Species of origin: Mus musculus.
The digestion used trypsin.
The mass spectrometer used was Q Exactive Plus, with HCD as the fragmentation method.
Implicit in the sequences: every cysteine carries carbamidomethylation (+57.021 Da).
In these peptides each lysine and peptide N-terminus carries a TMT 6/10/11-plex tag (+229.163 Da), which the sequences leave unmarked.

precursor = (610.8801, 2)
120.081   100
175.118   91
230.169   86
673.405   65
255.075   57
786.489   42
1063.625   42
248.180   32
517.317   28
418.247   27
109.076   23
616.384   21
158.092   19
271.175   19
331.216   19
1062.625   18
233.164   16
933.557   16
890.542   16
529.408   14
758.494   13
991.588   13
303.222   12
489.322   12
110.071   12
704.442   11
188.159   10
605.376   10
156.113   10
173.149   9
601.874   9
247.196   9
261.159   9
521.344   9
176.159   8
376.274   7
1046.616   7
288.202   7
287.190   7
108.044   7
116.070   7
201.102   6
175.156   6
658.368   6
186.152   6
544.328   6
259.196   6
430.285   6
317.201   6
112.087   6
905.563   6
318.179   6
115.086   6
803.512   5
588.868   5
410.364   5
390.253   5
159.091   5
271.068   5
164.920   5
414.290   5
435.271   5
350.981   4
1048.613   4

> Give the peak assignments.
y1 at 175.12, y2 at 288.20, y3 at 435.27, y5 at 605.38, y6 at 704.44, y7 at 803.51, y8 at 890.54, b1 at 331.22, b2 at 418.25, b3 at 517.32, b4 at 616.38, b5 at 673.41, b6 at 786.49, b7 at 933.56, y1-NH3 at 158.09, y2-NH3 at 271.18, a1 at 303.22, a2 at 390.25, a3 at 489.32, a6 at 758.49, a7 at 905.56, precursor-H2O++ at 601.87, internal LF-CO at 233.16, internal LF at 261.16, internal GLF at 318.18, immonium R-NH3 at 112.09, immonium F at 120.08, tag ion at 230.17

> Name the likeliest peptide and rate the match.
TSVVGLFLR, probability 99%

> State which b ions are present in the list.
b1, b2, b3, b4, b5, b6 and b7.

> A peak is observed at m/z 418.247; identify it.
The peak at m/z 418.247 comes from b2, that is, the first 2 residues (TS), charge 1+.